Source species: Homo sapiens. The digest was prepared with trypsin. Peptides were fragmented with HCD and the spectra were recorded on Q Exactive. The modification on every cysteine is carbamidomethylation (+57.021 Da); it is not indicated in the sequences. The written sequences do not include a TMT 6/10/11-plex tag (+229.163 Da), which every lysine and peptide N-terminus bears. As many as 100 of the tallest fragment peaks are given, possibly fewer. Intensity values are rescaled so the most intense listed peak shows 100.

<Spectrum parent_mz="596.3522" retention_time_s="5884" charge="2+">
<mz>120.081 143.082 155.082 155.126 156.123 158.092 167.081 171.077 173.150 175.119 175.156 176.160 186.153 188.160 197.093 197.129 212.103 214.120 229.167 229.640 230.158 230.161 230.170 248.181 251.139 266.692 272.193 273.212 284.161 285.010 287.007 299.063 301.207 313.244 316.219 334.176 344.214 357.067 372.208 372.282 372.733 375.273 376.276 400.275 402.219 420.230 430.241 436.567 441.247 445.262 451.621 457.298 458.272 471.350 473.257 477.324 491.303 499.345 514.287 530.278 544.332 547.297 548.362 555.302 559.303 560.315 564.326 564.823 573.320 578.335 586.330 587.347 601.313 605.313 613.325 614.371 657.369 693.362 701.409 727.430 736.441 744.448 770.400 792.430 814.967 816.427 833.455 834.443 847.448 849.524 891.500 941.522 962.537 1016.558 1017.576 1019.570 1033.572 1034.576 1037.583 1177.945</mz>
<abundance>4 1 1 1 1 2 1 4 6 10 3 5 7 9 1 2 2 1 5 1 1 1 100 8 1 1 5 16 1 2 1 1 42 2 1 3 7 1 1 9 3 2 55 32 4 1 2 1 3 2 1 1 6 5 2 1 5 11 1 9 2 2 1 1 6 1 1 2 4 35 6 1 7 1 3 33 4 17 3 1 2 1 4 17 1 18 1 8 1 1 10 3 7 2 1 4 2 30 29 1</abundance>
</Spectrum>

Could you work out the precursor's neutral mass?
1190.690 Da. Working: subtract the proton mass 1.00728 from the m/z, then multiply by 2.

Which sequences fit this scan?
AVVDSDK
Chance of being right: 0.99
Not ruled out: none close

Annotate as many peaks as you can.
y(1)	376.28
y(2)	491.30
y(3)	578.34
y(4)	693.36
y(5)	792.43
y(6)	891.50
b(1)	301.21
b(2)	400.28
b(3)	499.35
b(4)	614.37
b(5)	701.41
b(6)	816.43
a(1)	273.21
a(2)	372.28
a(3)	471.35
prec-H2O++	587.35
tag ion	230.17
Probable second peptide in the scan: NLSTATK [z=2] - b(2) 457.30, y(2) 477.32, b(3) 544.33, y(3) 548.36, y(5) 736.44, y(6) 849.52